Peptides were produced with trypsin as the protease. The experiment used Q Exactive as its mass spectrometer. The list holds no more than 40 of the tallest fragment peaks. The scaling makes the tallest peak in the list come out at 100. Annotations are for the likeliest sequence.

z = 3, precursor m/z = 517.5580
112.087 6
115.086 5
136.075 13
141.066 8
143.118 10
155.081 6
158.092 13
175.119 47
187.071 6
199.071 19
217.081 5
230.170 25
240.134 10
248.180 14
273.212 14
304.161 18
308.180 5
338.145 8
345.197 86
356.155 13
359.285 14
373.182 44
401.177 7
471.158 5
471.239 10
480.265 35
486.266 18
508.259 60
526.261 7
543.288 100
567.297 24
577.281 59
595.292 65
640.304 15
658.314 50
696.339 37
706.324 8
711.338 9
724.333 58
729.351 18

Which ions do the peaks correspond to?
112.087 [imm. R-17]; 136.075 [imm. Y]; 158.092 [y1-17]; 175.119 [y1]; 187.071 [internal AD]; 199.071 [internal SE-18]; 217.081 [internal SE]; 230.170 [cleaved tag]; 304.161 [y2]; 345.197 [b1]; 373.182 [y3-98]; 471.158 [y3]; 480.265 [a2]; 486.266 [y4-98]; 508.259 [b2]; 543.288 [y5-98]; 567.297 [a3]; 577.281 [b3-18]; 595.292 [b3]; 658.314 [y6-98]; 696.339 [a4]; 706.324 [b4-18]; 724.333 [b4]; 729.351 [y7-98]

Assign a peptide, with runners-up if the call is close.
[+229.1629]-DYSEADGLS[+79.9663]ER
Certainty: 0.99

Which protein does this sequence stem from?
Band 4.1-like protein 1 (EPB41L1, Q9H4G0), residues 67 to 77.

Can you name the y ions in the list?
y1, y2 and y3.

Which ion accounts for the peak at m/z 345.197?
You are looking at b1 at m/z 345.197, which corresponds to the first residue (D), charge 1+.